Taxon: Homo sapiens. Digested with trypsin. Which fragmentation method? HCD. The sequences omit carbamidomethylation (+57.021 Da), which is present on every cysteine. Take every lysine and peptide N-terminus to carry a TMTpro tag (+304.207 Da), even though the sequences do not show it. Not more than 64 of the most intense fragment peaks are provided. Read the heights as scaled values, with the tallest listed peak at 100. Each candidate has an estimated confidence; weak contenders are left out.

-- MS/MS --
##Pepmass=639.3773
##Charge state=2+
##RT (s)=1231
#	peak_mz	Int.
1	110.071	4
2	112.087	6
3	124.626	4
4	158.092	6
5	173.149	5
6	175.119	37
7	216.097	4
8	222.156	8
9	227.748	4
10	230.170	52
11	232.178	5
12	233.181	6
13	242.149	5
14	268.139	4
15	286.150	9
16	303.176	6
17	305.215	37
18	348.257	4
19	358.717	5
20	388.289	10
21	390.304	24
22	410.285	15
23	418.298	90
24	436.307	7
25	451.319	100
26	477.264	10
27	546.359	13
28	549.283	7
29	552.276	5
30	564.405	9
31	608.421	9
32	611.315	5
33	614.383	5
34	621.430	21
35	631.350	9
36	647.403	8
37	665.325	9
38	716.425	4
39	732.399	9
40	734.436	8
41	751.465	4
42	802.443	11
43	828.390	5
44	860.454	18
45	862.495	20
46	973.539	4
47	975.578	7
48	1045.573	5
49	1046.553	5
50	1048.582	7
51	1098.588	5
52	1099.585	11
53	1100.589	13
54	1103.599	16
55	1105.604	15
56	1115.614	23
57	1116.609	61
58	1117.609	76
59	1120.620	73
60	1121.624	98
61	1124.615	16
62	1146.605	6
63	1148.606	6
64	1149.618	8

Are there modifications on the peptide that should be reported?
None.

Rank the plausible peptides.
LQTSQLQR
Conf.: near certain

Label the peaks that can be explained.
112.09 immonium R-17 | 158.09 y1-17 | 175.12 y1 | 286.15 y2-17 | 303.18 y2 | 305.22 intact tag | 390.30 a1 | 418.30 b1 | 546.36 b2 | 631.35 y5 | 647.40 b3 | 716.43 b4-18 | 732.40 y6 | 734.44 b4 | 860.45 y7 | 862.50 b5 | 975.58 b6

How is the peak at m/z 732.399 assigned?
The identity of the m/z 732.399 peak is y6: the last 6 residues (TSQLQR), charge 1+.

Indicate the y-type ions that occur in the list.
y1, y2, y5, y6 and y7.